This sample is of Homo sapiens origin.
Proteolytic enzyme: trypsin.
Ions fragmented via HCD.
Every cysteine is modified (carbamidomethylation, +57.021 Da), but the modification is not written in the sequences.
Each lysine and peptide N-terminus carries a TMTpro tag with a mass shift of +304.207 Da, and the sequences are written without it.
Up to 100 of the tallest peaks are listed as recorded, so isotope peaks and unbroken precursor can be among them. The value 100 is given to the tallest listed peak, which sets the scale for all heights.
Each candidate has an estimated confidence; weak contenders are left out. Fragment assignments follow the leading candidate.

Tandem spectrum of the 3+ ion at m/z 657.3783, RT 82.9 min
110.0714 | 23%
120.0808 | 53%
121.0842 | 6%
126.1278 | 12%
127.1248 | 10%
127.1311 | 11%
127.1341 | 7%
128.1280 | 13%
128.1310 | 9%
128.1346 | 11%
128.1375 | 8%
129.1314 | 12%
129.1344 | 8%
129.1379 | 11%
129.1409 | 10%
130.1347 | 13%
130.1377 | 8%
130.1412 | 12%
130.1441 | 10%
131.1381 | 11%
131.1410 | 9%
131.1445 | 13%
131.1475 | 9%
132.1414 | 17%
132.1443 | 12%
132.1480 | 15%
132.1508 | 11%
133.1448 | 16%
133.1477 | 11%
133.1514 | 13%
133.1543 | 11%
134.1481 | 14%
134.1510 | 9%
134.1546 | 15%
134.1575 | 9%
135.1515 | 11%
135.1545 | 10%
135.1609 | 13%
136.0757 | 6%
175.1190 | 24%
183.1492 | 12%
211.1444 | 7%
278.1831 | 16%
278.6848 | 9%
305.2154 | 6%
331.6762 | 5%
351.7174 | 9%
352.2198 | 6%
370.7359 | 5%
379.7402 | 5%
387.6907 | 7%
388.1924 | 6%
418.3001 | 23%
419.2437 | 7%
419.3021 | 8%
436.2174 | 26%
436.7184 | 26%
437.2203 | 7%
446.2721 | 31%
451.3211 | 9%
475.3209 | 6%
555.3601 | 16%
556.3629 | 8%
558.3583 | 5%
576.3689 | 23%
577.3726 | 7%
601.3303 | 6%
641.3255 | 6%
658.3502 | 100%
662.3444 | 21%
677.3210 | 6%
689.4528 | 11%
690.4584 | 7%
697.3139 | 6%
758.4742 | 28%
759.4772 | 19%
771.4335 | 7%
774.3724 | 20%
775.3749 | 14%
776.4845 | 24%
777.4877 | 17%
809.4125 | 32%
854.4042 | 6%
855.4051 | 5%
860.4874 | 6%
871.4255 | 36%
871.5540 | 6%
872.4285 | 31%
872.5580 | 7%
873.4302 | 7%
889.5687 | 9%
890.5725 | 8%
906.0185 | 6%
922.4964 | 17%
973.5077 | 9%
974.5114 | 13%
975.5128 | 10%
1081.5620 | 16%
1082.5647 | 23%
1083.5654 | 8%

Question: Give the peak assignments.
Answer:
  175.1190 y1
  677.3210 y6
  774.3724 y7
  387.6907 y7++
  871.4255 y8
  436.2174 y8++
  1081.5620 y10
  418.3001 b1
  475.3209 b2
  576.3689 b3
  689.4528 b4
  776.4845 b5
  889.5687 b6
  854.4042 y8-NH3
  558.3583 b3-H2O
  758.4742 b5-H2O
  871.5540 b6-H2O
  305.2154 tag ion
  126.1278 reporter ion
  127.1248 reporter ion
  127.1311 reporter ion
  127.1341 reporter ion
  128.1280 reporter ion
  128.1310 reporter ion
  128.1346 reporter ion
  128.1375 reporter ion
  129.1314 reporter ion
  129.1344 reporter ion
  129.1379 reporter ion
  129.1409 reporter ion
  130.1347 reporter ion
  130.1377 reporter ion
  130.1412 reporter ion
  130.1441 reporter ion
  131.1381 reporter ion
  131.1410 reporter ion
  131.1445 reporter ion
  131.1475 reporter ion
  132.1414 reporter ion
  132.1443 reporter ion
  132.1480 reporter ion
  132.1508 reporter ion
  133.1448 reporter ion
  133.1477 reporter ion
  133.1514 reporter ion
  133.1543 reporter ion
  134.1481 reporter ion
  134.1510 reporter ion
  134.1546 reporter ion
  134.1575 reporter ion
  135.1515 reporter ion
  135.1545 reporter ion
  135.1609 reporter ion
  388.1924 y7++ isotope
  419.3021 b1 isotope
  436.7184 y8++ isotope
  437.2203 y8++ 2nd isotope
  577.3726 b3 isotope
  690.4584 b4 isotope
  759.4772 b5-H2O isotope
  775.3749 y7 isotope
  777.4877 b5 isotope
  855.4051 y8-NH3 isotope
  872.4285 y8 isotope
  872.5580 b6-H2O isotope
  873.4302 y8 2nd isotope
  890.5725 b6 isotope

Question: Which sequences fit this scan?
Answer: LGTLSLPLPPAQTSDR
Reliability: 0.99
Could also be: none found

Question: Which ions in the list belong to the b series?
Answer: b1, b2, b3, b4, b5 and b6.